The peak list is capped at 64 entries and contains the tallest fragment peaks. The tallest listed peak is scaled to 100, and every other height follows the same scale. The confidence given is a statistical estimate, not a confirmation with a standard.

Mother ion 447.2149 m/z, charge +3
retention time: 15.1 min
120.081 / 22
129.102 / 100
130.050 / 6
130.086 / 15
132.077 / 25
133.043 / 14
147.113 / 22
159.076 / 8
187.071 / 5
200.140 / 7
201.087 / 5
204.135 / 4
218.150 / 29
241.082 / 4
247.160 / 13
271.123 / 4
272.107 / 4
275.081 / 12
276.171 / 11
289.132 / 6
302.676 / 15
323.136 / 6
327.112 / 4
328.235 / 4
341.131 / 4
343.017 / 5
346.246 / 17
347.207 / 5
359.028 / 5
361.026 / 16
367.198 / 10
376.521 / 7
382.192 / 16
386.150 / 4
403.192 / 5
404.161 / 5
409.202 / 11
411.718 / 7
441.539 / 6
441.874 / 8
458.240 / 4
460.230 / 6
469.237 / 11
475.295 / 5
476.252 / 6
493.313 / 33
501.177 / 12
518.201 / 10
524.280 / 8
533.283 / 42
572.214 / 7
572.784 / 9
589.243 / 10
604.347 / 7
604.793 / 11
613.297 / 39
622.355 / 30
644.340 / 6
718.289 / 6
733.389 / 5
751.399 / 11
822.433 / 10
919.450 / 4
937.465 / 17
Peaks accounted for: imm F (120.081) | y1-H2O (129.102) | y1-NH3 (130.086) | imm C(cam) (133.043) | y1 (147.113) | DA-CO internal (159.076) | DA internal (187.071) | y2-H2O (200.140) | AE internal (201.087) | y2 (218.150) | y4++ (247.160) | b2 (275.081) | FK internal (276.171) | C[+57.0215]K internal (289.132) | y5-H2O++ (302.676) | y3-H2O (328.235) | y3 (346.246) | FKA internal (347.207) | y6-H2O++ (367.198) | b3-NH3 (386.150) | C[+57.0215]KD internal (404.161) | y10+++ (409.202) | y7++ (411.718) | prec-NH3+++ (441.539) | prec-NH3+++ iso1 (441.874) | y8-H2O++ (460.230) | y8++ (469.237) | EFKA internal (476.252) | y4 (493.313) | b4-NH3 (501.177) | b4 (518.201) | y9-H2O++ (524.280) | y9++ (533.283) | b5-NH3 (572.214) | b5 (589.243) | y5-H2O (604.347) | y10++ (613.297) | y5 (622.355) | b6 (718.289) | y6-H2O (733.389) | y6 (751.399) | y7 (822.433) | y8-H2O (919.450) | y8 (937.465)
Putative IDs:
1. NC[+57.0215]KDAEEFKAK: 99%
Modified residues: carbamidomethylation on C2 | Calculated mass: 1338.6238 Da | Precursor error: -0.7 ppm | Cleavages seen: 10 of 10 | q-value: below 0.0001 | Measured neutral mass: 1338.623 Da | Order not fixed by the main ion series: none

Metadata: Organism(s): Dicentrarchus labrax. Recorded for this sample: material: blood serum. Digest: trypsin. Source instrument: Orbitrap Exploris 480.